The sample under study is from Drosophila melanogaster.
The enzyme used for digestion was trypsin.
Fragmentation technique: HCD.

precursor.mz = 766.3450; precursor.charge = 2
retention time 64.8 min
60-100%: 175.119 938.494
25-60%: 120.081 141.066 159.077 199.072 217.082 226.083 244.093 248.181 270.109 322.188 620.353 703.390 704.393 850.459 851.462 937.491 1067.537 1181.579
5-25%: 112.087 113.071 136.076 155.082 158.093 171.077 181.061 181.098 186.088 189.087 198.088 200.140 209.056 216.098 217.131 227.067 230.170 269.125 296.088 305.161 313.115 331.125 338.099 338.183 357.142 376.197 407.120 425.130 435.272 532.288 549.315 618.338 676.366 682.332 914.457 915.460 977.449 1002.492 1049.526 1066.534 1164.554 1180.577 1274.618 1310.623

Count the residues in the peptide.
13 residues.

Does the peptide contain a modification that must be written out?
Yes, list oxidation on M8.

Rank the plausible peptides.
ASENESFM(ox)ANIFR (prob. 99%)

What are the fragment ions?
m/z 112.09: immonium R-NH3
m/z 120.08: immonium F
m/z 141.07: b(2)-H2O
m/z 158.09: y(1)-NH3
m/z 159.08: b(2)
m/z 175.12: y(1)
m/z 270.11: b(3)-H2O
m/z 305.16: y(2)-NH3
m/z 313.12: SEN-H2O internal
m/z 322.19: y(2)
m/z 331.13: SEN internal
m/z 435.27: y(3)
m/z 532.29: y(4)-NH3
m/z 549.32: y(4)
m/z 620.35: y(5)
m/z 703.39: y(6)-CH4SO
m/z 850.46: y(7)-CH4SO
m/z 914.46: y(7)
m/z 937.49: y(8)-CH4SO
m/z 1066.53: y(9)-CH4SO
m/z 1180.58: y(10)-CH4SO

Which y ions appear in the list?
y1, y2, y3, y4, y5 and y7.

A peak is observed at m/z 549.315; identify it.
That's y(4) at m/z 549.315, in other words the last 4 residues (NIFR), charge 1+.

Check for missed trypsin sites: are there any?
No.